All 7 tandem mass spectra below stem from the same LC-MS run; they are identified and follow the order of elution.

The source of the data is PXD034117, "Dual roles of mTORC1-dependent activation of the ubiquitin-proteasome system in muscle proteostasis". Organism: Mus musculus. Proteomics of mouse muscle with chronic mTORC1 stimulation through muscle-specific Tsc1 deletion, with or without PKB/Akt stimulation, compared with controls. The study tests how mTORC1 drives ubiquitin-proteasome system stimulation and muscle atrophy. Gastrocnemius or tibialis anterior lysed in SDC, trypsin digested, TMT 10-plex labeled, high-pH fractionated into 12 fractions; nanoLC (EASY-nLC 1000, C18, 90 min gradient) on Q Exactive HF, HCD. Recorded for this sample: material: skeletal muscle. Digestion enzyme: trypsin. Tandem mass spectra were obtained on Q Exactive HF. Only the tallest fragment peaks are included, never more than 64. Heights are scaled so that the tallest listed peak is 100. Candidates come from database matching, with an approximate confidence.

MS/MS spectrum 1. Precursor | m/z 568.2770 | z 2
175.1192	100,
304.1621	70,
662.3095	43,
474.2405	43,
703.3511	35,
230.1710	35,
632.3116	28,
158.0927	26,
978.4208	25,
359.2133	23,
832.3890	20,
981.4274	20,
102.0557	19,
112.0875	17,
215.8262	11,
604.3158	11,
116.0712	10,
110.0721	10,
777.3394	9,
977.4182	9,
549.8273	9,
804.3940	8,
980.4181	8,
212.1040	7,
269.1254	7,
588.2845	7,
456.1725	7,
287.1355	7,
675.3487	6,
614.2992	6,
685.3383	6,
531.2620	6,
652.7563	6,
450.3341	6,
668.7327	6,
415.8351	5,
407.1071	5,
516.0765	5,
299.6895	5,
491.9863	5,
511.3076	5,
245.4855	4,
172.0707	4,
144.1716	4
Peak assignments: [(175.12, "y1+"), (304.16, "y2+"), (662.31, "y6+"), (474.24, "b2+"), (703.35, "b5+"), (230.17, "intact tag"), (632.31, "b4+"), (158.09, "y1-NH3+"), (359.21, "b1+"), (832.39, "b6+"), (102.06, "immonium E"), (112.09, "immonium R-NH3"), (604.32, "a4+"), (777.34, "y7+"), (804.39, "a6+"), (287.14, "y2-NH3+"), (675.35, "a5+"), (614.30, "b4-H2O+"), (685.34, "b5-H2O+"), (531.26, "b3+")]
Suggested sequence: (+229.16)-EDGTAEER [99%]
PTMs: a TMT 6/10/11-plex tag on the N-terminus
Error: +3.4 ppm
Order not fixed by the main ion series: none

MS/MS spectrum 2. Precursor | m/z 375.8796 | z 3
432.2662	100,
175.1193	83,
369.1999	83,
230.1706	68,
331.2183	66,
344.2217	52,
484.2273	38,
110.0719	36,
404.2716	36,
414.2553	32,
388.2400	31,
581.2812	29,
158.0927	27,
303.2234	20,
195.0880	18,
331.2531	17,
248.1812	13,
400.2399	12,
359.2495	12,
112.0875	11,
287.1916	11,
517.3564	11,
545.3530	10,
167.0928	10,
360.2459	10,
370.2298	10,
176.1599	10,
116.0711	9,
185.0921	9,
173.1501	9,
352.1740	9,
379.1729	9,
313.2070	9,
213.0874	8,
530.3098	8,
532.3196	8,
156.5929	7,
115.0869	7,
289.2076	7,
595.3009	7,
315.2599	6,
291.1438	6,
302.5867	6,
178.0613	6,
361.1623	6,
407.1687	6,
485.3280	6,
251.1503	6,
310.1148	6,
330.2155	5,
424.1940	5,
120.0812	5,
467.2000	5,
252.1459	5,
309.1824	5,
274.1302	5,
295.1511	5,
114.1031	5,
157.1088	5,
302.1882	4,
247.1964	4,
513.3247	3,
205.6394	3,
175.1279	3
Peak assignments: [(432.27, "b2+"), (175.12, "y1+"), (369.20, "y3+"), (230.17, "intact tag"), (331.22, "b1+"), (484.23, "y4+"), (110.07, "immonium H"), (404.27, "a2+"), (414.26, "b2-H2O+"), (581.28, "y5+"), (158.09, "y1-NH3+"), (303.22, "a1+"), (195.09, "int(GH)"), (112.09, "immonium R-NH3"), (517.36, "a3+"), (545.35, "b3+"), (167.09, "int(GH-CO)"), (185.09, "int(PD-CO)"), (352.17, "y3-NH3+"), (213.09, "int(PD)"), (156.59, "y2++"), (291.14, "y5++"), (407.17, "int(PDGH)"), (310.11, "int(DGH)"), (467.20, "y4-NH3+"), (295.15, "y2-NH3+"), (157.11, "y1-H2O+")]
Suggested sequence: (+229.16)-TTLPDGHR [99%]
PTMs: a TMT 6/10/11-plex tag on the N-terminus
Error: +2.5 ppm
Order not fixed by the main ion series: none

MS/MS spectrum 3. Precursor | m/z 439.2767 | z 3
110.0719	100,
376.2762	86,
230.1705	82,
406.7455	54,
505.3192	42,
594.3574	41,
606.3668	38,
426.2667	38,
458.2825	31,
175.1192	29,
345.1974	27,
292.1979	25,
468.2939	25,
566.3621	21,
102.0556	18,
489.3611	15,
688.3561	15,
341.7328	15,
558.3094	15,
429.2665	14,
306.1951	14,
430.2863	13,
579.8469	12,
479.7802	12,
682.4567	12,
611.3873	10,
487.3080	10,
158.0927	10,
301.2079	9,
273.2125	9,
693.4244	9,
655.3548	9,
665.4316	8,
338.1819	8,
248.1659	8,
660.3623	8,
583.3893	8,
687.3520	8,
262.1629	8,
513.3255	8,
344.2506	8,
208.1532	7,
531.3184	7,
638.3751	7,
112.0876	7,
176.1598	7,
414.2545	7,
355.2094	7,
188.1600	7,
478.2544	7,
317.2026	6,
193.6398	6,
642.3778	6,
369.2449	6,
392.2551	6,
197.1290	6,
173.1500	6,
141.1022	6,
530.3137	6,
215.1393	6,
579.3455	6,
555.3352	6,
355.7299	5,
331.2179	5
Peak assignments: [(376.28, "y1+"), (230.17, "intact tag"), (505.32, "y2+"), (594.36, "b4-NH3+"), (606.37, "y3+"), (426.27, "b2-NH3+"), (102.06, "immonium E"), (306.20, "b4++"), (611.39, "b4+"), (487.31, "y2-H2O+"), (693.42, "b5-NH3+"), (583.39, "a4+"), (262.16, "b3-NH3++"), (112.09, "immonium R-NH3"), (193.64, "b1++"), (355.73, "b5++")]
Suggested sequence: (+229.16)-RGPAVTEK(+229.16) [99%]
PTMs: a TMT 6/10/11-plex tag on the N-terminus and a TMT 6/10/11-plex tag on K8
Error: +4.4 ppm
Order not fixed by the main ion series: G2-A4

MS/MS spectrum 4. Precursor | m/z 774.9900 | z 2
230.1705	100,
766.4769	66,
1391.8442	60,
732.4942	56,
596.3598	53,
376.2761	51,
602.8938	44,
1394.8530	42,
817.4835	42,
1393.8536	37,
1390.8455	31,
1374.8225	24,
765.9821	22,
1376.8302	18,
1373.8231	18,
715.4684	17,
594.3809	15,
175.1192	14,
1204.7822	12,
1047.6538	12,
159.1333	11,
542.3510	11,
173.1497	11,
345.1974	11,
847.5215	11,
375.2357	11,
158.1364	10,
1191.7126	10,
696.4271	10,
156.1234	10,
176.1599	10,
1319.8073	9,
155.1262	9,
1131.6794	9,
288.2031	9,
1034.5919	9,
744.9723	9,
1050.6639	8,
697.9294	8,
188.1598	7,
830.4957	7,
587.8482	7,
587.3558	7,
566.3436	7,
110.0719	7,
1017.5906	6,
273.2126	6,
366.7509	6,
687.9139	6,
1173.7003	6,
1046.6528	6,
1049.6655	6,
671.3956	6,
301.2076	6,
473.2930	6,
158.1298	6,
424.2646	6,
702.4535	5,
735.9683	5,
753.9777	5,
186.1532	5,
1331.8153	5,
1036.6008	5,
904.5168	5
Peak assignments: [(230.17, "intact tag"), (766.48, "parent-NH3++"), (732.49, "y4+"), (376.28, "y1+"), (602.89, "y6++"), (817.48, "b3+"), (765.98, "parent-H2O++"), (715.47, "y4-NH3+"), (594.38, "y6-NH3++"), (1204.78, "y6+"), (345.20, "b1+"), (847.52, "y5+"), (830.50, "y5-NH3+"), (587.36, "b6++"), (1017.59, "b5+"), (366.75, "y4++"), (1173.70, "b6+"), (424.26, "y5++"), (702.45, "b2+"), (904.52, "b4+")]
Suggested sequence: (+229.16)-DK(+229.16)DSIRK(+229.16) [99%]
PTMs: a TMT 6/10/11-plex tag on the N-terminus, a TMT 6/10/11-plex tag on K2 and a TMT 6/10/11-plex tag on K7
Error: +3.3 ppm
Order not fixed by the main ion series: none

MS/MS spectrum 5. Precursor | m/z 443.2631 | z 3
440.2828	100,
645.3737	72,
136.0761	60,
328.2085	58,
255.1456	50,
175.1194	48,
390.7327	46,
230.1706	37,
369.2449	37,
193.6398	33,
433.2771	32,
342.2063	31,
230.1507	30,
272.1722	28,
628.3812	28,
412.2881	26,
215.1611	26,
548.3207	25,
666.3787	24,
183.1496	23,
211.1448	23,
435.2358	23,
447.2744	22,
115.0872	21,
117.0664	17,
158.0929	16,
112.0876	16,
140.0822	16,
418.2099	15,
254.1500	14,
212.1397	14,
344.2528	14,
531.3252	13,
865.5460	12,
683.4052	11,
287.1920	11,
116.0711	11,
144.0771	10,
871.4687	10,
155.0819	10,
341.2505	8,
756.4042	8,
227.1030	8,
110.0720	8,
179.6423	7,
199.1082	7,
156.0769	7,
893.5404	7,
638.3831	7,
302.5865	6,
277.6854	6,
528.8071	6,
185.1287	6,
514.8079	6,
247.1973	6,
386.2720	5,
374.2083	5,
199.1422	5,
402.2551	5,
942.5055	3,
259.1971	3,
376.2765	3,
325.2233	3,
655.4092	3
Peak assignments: [(440.28, "b2-NH3+"), (645.37, "y5+"), (136.08, "immonium Y"), (255.15, "y2-NH3+"), (175.12, "y1+"), (390.73, "b5++"), (230.17, "intact tag"), (193.64, "b1++"), (342.21, "b4++"), (272.17, "y2+"), (548.32, "y4+"), (666.38, "b4-NH3+"), (183.15, "int(PL-CO)"), (211.14, "int(PL)"), (435.24, "y3+"), (447.27, "b6++"), (158.09, "y1-NH3+"), (112.09, "immonium R-NH3"), (418.21, "y3-NH3+"), (865.55, "a6+"), (683.41, "b4+"), (871.47, "y7+"), (756.40, "y6-H2O+"), (227.10, "int(PE)"), (199.11, "int(PE-CO)"), (893.54, "b6+"), (277.69, "b3++"), (528.81, "b7++"), (386.27, "b1+"), (374.21, "int(PLY)"), (942.51, "y8+"), (655.41, "a4+")]
Suggested sequence: (+229.16)-RAPEPLYPR [99%]
PTMs: a TMT 6/10/11-plex tag on the N-terminus
Error: +4.8 ppm
Order not fixed by the main ion series: none

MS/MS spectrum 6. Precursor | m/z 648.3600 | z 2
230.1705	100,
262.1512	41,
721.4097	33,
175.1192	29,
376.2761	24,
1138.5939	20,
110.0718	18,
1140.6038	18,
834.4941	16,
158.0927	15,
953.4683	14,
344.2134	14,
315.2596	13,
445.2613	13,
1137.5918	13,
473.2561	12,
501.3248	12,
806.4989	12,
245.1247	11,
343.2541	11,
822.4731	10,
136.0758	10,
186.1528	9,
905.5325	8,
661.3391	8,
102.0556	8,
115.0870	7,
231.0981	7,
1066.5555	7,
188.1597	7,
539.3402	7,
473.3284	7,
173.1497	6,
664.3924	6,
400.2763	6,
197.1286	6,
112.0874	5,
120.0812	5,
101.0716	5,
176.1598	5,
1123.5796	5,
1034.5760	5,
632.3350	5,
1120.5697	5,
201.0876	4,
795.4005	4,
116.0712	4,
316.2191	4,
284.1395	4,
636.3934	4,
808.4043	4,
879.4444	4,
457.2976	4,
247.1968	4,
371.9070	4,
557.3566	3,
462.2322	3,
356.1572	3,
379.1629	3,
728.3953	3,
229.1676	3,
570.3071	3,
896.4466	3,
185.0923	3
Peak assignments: [(230.17, "intact tag"), (262.15, "y2+"), (721.41, "b5+"), (175.12, "y1+"), (834.49, "b6+"), (158.09, "y1-NH3+"), (953.47, "y9+"), (315.26, "a1+"), (501.32, "b3+"), (806.50, "a6+"), (245.12, "y2-NH3+"), (343.25, "b1+"), (136.08, "immonium Y"), (905.53, "b7+"), (102.06, "immonium E"), (473.33, "a3+"), (664.39, "b4+"), (400.28, "b2+"), (112.09, "immonium R-NH3"), (1034.58, "b8+"), (632.34, "y6+"), (795.40, "y7+"), (636.39, "a4+"), (462.23, "y4+"), (379.16, "int(GTYG)"), (896.45, "y8+")]
Suggested sequence: (+229.16)-LGTYGLAESR [90%]
PTMs: a TMT 6/10/11-plex tag on the N-terminus
Error: -2.3 ppm
Order not fixed by the main ion series: none

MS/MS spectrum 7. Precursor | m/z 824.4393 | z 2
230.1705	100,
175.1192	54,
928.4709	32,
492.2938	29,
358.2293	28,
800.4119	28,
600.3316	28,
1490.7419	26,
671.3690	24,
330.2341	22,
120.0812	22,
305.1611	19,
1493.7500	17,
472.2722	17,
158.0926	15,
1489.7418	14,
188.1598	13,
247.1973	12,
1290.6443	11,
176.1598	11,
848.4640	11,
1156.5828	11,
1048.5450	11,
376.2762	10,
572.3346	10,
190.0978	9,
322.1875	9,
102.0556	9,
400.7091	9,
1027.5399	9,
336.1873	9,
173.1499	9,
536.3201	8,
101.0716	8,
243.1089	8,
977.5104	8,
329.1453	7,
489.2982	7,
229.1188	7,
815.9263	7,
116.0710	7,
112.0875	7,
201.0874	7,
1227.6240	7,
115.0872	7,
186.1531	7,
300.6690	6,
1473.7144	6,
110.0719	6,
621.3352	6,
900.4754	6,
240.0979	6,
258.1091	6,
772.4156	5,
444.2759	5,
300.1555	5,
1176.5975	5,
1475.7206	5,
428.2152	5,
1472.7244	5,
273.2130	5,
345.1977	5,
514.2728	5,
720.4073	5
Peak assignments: [(230.17, "intact tag"), (175.12, "y1+"), (928.47, "b6+"), (492.29, "y4+"), (358.23, "b1+"), (800.41, "b5+"), (600.33, "b3+"), (671.37, "b4+"), (330.23, "a1+"), (120.08, "immonium F"), (305.16, "y2-NH3+"), (472.27, "b2+"), (158.09, "y1-NH3+"), (1290.64, "y11+"), (848.46, "y7+"), (1156.58, "b8+"), (1048.55, "y9+"), (572.33, "a3+"), (322.19, "y2+"), (102.06, "immonium E"), (1027.54, "b7+"), (101.07, "immonium Q"), (243.11, "int(NQ)"), (977.51, "y8+"), (329.15, "int(QAE)"), (229.12, "int(VE)"), (815.93, "parent-NH3++"), (112.09, "immonium R-NH3"), (201.09, "int(AE)"), (1227.62, "b9+"), (621.34, "y5+"), (900.48, "a6+"), (240.10, "int(EQ-H2O)"), (258.11, "int(EQ)"), (772.42, "a5+"), (444.28, "a2+"), (300.16, "int(VEA)"), (1176.60, "y10+"), (428.22, "int(AEQV)"), (720.41, "y6+")]
Suggested sequence: (+229.16)-QNQAEQVEAVFR [99%]
PTMs: a TMT 6/10/11-plex tag on the N-terminus
Error: +3.7 ppm
Order not fixed by the main ion series: none